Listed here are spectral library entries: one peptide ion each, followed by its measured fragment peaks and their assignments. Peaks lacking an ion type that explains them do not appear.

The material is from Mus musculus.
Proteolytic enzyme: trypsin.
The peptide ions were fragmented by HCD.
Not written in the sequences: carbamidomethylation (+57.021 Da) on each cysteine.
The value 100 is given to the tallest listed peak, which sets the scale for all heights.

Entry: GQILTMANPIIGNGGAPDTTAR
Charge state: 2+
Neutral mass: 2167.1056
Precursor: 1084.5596
Mass,abundance,annotation
169.061,3,b2-NH3
175.119,7,y1
186.087,22,b2
299.171,24,b3
310.213,3,int. ILT-H2O
317.129,3,int. MAN
325.187,3,int. NPI
328.225,3,int. ILT
412.255,5,b4
448.252,15,y4
495.291,4,b5-H2O
626.335,6,b6-H2O
644.347,5,b6
660.330,29,y6
670.354,5,y14^2+
697.371,8,b7-H2O
698.354,5,b7-NH3
715.380,8,b7
731.364,5,y7
788.394,6,y8
811.409,4,b8-H2O
812.397,8,b8-NH3
829.423,6,b8
845.410,13,y9
909.450,3,b9-NH3
959.453,9,y10
999.450,5,y11-NH3
1016.474,65,y11
1039.564,3,b10
1129.559,26,y12
1321.683,3,y14-H2O
1339.695,100,y14
1436.716,5,y15-NH3
1453.738,41,y15
1524.776,26,y16
1655.816,13,y17
1756.867,14,y18
1869.961,3,y19
Estimated confidence: firm, 99%

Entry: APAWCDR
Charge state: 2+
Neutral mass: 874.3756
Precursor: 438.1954
Mass,abundance,annotation
70.066,100,imm(P)
112.087,13,imm(R-NH3)
141.102,43,a2
158.092,13,y1-NH3
159.091,10,imm(W)
169.097,32,b2
175.119,98,y1
240.134,20,b3
402.676,33,y6^2+
450.178,8,y3
636.253,9,y4
707.292,14,y5
Estimated confidence: firm, 98%

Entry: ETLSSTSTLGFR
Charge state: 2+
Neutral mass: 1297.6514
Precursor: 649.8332
Mass,abundance,annotation
102.055,10,a1
120.081,54,imm(F)
175.119,49,y1
203.101,19,a2
213.087,62,b2-H2O
231.096,29,b2
326.171,30,b3-H2O
379.208,50,y3
413.203,19,b4-H2O
492.294,14,y4
593.342,20,y5
680.371,41,y6
781.418,47,y7
868.451,69,y8
955.482,100,y9
1068.569,21,y10
Estimated confidence: firm, 99%

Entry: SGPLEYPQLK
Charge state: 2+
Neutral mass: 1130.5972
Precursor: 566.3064
Mass,abundance,annotation
84.045,14,imm(E-H2O)
84.081,33,imm(K-NH3)
86.097,100,imm(L/I)
101.071,15,imm(Q)
102.055,14,imm(E)
117.066,7,a2
127.087,13,int. GP-CO
129.102,52,y1-H2O
130.086,26,y1-NH3
136.075,39,imm(Y)
145.061,10,b2
147.113,51,y1
155.081,19,int. GP
183.149,76,int. PL-CO
211.144,33,int. PL
224.103,7,b3-H2O
226.118,29,int. PQ
242.113,46,b3
260.196,17,y2
327.202,18,a4
339.203,15,int. PQL
340.186,16,int. PLE
355.197,7,b4
371.230,6,y3-NH3
466.230,7,b5-H2O
485.308,76,y4
494.278,62,y8^2+
503.252,7,int. PLEY
557.304,10,precursor-H2O^2+
648.372,53,y5
777.412,59,y6
Estimated confidence: firm, 99%

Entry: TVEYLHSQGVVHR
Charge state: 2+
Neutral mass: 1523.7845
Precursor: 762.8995
Mass,abundance,annotation
110.072,25,imm(H)
136.076,10,imm(Y)
158.093,7,y1-NH3
173.128,51,a2
175.119,60,y1
201.124,43,b2
265.119,8,int. EY-CO
293.113,9,int. EY
312.178,16,y2
330.165,51,b3
372.187,8,b6^2+
411.246,18,y3
414.213,8,int. YLH
451.738,11,y8-NH3^2+
460.245,29,y8^2+
465.235,11,a4
493.229,25,b4
516.790,10,y9^2+
567.337,24,y5
588.304,11,b5-H2O
598.320,19,y10^2+
653.839,8,y11-H2O^2+
654.335,13,y11-NH3^2+
662.840,26,y11^2+
695.397,29,y6
743.376,9,b6
782.427,83,y7
902.466,9,y8-NH3
919.485,100,y8
1032.569,38,y9
1324.672,11,y11
Estimated confidence: firm, 99%